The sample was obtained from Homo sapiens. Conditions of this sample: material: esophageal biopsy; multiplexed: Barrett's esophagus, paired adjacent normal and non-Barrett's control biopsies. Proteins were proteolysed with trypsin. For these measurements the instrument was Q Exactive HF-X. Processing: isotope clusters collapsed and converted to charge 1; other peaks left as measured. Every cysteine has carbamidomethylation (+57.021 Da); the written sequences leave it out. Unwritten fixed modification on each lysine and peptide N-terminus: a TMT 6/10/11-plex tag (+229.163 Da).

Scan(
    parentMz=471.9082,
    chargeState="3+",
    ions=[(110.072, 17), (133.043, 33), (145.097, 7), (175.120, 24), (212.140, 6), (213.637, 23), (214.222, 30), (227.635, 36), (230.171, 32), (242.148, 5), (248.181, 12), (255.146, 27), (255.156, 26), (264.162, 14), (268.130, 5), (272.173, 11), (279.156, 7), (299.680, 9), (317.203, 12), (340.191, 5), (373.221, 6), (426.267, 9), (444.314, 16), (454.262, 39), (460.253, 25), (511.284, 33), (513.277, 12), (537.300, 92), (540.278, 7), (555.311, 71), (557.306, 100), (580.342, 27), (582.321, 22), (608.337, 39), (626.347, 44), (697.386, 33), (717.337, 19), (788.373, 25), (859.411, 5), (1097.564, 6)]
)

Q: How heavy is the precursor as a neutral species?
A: Applying (m/z − 1.00728) × 3 yields 1412.703 Da.

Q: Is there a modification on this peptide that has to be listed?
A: No, none to report.

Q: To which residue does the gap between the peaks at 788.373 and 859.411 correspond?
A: The two peaks differ by 71.038; this matches alanine (A), residue mass 71.037.

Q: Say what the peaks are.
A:
175.120 → y1 +R
272.173 → y2 +P
373.221 → y3 +T
460.253 → y4 +S
557.306 → y5 +P
279.156 → y5(2+)
717.337 → y6 +C
788.373 → y7 +A
859.411 → y8 +A
317.203 → b1 +S
454.262 → b2 +H
227.635 → b2(2+)
555.311 → b3 +T
626.347 → b4 +A
697.386 → b5 +A
255.146 → y2-NH3
540.278 → y5-NH3
537.300 → b3-H2O
608.337 → b4-H2O
340.191 → b5-H2O(2+)
426.267 → a2
110.072 → H immonium
133.043 → C(cam) immonium
230.171 → whole tag

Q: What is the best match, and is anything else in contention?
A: SHTAACPSTPR
Est. probability: 99%